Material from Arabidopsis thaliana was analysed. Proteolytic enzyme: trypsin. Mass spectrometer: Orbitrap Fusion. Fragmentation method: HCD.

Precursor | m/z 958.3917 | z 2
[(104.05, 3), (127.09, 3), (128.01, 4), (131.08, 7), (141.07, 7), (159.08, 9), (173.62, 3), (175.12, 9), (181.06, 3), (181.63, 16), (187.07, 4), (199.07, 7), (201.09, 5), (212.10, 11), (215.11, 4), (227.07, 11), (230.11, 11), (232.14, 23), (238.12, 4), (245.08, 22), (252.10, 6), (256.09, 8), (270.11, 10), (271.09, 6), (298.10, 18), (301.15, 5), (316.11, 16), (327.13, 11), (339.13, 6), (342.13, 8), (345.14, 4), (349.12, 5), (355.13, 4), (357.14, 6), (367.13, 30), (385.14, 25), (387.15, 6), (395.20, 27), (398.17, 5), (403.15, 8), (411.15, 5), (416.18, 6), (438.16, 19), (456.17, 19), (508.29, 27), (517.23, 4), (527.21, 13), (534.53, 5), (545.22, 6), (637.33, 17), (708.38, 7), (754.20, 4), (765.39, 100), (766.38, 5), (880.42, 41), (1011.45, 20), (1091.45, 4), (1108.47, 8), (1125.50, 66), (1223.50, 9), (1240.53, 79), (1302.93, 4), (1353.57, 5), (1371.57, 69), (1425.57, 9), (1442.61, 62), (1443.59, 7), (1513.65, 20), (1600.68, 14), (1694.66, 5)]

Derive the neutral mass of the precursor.
By the relation M = (m/z − 1.00728) × 2, M is 1914.769 Da.

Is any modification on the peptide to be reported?
No, none to report.

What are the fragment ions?
104.05 [immonium M], 131.08 [internal AS-CO], 141.07 [internal AS-H2O], 159.08 [internal AS], 175.12 [y1], 187.07 [internal DA], 201.09 [internal AE], 212.10 [internal ASA-H2O], 215.11 [y2-NH3], 227.07 [b2-H2O], 230.11 [internal ASA], 232.14 [y2], 245.08 [b2], 298.10 [b3-H2O], 301.15 [internal ASAA], 316.11 [b3], 345.14 [internal DASA], 385.14 [b4-H2O], 395.20 [y3], 403.15 [b4], 456.17 [b5-H2O], 508.29 [y4], 517.23 [a6], 527.21 [b6-H2O], 545.22 [b6], 637.33 [y5], 765.39 [y7], 880.42 [y8], 1011.45 [y9], 1108.47 [y10-NH3], 1125.50 [y10], 1223.50 [y11-NH3], 1240.53 [y11], 1371.57 [y12], 1425.57 [y13-NH3], 1442.61 [y13], 1513.65 [y14], 1600.68 [y15]

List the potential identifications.
EDASAAMDNMDGAELYGR, 0.99

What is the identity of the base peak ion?
m/z 765.39 corresponds to y7, i.e. the last 7 residues (GAELYGR), charge 1+.

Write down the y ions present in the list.
y1, y2, y3, y4, y5, y7, y8, y9, y10, y11, y12, y13, y14 and y15.

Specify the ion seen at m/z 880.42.
The signal at m/z 880.42 is annotated y8: the last 8 residues (DGAELYGR), charge 1+.